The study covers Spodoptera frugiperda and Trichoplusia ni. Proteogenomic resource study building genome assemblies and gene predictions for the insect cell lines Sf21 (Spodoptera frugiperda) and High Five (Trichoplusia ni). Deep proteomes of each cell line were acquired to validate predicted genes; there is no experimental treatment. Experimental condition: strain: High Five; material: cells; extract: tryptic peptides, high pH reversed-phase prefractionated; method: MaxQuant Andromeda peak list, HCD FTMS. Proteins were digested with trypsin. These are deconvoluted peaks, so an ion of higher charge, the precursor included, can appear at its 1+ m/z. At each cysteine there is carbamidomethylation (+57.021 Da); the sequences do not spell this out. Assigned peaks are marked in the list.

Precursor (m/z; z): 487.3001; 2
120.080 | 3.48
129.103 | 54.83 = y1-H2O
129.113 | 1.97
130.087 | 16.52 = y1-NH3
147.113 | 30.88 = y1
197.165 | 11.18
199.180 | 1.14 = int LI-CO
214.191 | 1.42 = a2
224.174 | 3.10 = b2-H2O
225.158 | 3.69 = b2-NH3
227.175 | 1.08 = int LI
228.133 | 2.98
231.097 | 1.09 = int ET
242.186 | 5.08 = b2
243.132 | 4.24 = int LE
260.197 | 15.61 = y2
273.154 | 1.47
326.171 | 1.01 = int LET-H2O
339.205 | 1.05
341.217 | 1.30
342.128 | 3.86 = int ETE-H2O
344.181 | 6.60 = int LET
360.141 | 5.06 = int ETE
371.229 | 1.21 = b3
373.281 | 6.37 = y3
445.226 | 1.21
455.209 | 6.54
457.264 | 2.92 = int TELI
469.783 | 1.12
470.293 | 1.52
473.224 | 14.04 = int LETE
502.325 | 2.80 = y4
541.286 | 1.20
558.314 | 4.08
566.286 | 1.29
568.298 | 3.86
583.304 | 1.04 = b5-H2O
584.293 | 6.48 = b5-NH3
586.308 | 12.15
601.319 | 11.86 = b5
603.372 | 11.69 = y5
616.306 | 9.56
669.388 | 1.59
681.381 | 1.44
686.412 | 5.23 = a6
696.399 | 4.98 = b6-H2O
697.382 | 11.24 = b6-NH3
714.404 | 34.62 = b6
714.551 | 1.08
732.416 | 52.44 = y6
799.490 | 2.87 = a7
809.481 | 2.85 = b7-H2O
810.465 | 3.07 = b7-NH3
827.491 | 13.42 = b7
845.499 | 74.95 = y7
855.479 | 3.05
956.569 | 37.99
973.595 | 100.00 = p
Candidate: KLETELIK - almost certain, 99%
Modified residues: none
Formula: C44H80N10O14
Theoretical neutral mass: 972.5855 Da
Precursor mass error: +0.1 ppm
Backbone bonds with an ion: 7 of 7